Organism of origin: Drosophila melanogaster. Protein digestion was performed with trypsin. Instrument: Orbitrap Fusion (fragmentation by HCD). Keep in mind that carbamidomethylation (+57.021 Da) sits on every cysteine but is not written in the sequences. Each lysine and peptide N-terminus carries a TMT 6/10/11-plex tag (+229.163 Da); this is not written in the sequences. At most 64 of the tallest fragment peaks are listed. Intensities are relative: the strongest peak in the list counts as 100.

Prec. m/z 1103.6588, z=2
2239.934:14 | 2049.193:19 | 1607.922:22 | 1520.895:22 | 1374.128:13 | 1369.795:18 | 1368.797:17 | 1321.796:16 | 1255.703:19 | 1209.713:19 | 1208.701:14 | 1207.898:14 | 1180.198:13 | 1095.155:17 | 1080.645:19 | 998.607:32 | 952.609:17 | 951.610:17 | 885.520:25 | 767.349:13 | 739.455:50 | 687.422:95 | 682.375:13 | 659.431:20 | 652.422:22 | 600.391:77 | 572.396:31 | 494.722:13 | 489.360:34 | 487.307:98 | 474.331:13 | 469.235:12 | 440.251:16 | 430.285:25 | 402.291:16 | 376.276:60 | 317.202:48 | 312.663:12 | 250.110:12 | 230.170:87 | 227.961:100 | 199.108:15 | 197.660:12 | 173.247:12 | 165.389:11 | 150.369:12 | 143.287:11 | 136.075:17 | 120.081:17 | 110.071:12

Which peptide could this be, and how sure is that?
SLGLSPTIQELVSYLK (confidence 0.99)

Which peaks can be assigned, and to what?
136.08 imm(Y) | 199.11 internal PT | 230.17 whole tag | 317.20 b1 | 376.28 y1 | 402.29 a2 | 430.29 b2 | 440.25 internal PTIQ | 487.31 b3 | 489.36 y2 | 572.40 a4 | 600.39 b4 | 652.42 y3 | 659.43 a5 | 682.38 internal PTIQEL | 687.42 b5 | 739.46 y4 | 885.52 b7 | 951.61 y6 | 952.61 y6 isotope | 998.61 b8 | 1080.65 y7 | 1208.70 y8 | 1209.71 y8 isotope | 1255.70 b10 | 1321.80 y9 | 1368.80 b11 | 1369.80 b11 isotope